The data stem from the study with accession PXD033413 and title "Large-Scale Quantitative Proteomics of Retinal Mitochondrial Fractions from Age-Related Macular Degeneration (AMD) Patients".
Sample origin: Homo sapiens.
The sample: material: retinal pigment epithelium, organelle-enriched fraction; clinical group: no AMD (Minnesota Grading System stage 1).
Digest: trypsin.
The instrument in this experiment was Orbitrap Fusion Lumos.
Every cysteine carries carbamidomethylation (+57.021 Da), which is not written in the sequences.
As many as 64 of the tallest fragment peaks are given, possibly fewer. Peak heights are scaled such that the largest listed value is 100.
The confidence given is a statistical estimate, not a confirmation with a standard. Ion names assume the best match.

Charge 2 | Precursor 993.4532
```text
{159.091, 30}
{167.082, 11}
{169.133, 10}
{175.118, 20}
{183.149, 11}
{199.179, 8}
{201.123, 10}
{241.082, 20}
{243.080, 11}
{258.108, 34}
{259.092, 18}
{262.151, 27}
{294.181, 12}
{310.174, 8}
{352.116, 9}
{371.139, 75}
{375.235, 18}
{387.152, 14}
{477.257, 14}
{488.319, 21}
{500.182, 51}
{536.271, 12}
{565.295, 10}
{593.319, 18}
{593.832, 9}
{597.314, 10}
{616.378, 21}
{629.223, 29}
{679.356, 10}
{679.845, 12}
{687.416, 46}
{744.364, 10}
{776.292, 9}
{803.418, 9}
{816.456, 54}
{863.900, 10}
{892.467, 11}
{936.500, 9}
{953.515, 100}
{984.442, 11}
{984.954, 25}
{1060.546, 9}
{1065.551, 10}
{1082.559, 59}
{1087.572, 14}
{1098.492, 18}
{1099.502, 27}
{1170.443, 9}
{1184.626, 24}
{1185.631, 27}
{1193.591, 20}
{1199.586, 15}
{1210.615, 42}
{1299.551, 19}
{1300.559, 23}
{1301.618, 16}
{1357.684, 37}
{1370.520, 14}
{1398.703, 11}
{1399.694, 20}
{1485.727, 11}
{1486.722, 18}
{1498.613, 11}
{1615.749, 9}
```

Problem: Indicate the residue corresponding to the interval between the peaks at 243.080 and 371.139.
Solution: The residue matching the gap of 128.059 is glutamine (Q), residue mass 128.059.

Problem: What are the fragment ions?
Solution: y1 175.118, internal LS 201.123, internal EE-H2O 241.082, b2 243.080, internal QE 258.108, internal EE 259.092, y2 262.151, b3 371.139, y3 375.235, internal QEE 387.152, y8++ 477.257, y4 488.319, b4 500.182, y5 616.378, b5 629.223, y6 687.416, b6 776.292, y7 816.456, y14-NH3++ 863.900, y8 953.515, prec-H2O++ 984.442, y9 1082.559, b9 1170.443, y10-NH3 1193.591, y10 1210.615, y11 1357.684, b11 1370.520, y12 1486.722

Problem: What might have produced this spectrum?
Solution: (-17.03)-QMQEEFQEHEAQLLSR, firm

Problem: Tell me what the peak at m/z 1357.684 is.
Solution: The signal at m/z 1357.684 is annotated y11: the last 11 residues (FQEHEAQLLSR), charge 1+.

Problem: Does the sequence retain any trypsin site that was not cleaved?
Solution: No missed sites.

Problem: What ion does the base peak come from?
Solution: The peak at m/z 953.515 is assigned to y8, which represents the last 8 residues (HEAQLLSR), charge 1+.

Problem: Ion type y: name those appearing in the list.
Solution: y1, y2, y3, y4, y5, y6, y7, y8, y9, y10, y11 and y12.